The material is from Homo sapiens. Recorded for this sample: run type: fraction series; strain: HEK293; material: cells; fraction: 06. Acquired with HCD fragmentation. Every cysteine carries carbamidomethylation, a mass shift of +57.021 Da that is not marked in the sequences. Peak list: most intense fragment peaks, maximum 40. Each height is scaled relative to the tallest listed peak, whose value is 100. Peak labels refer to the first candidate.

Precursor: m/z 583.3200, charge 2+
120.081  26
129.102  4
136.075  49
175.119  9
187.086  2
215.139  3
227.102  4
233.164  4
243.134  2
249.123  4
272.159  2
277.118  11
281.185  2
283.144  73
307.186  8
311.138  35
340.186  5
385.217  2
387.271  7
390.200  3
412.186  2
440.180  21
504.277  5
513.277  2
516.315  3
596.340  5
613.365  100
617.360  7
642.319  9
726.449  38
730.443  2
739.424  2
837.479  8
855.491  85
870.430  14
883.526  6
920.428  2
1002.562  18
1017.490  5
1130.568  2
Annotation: imm F at 120.081, imm Y at 136.075, y1 at 175.119, internal EL-CO at 215.139, internal PE at 227.102, internal EL at 243.134, internal FE-CO at 249.123, internal FE at 277.118, a2 at 283.144, y5^2+ at 307.186, b2 at 311.138, internal ELP at 340.186, y3 at 387.271, internal FEL at 390.200, a3 at 412.186, b3 at 440.180, y4 at 516.315, y5-NH3 at 596.340, y5 at 613.365, y6 at 726.449, y7-H2O at 837.479, y7 at 855.491, y8 at 1002.562
Possible peptides:
1) YFELPELVR, probability 0.90
Mods: none
Calculated monoisotopic mass: 1164.6179 Da
Intensity explained: 88%
Bond coverage: 7 of 8
Organism: Homo sapiens
Measured neutral mass: 1164.625 Da
Order taken from the database: L7-V8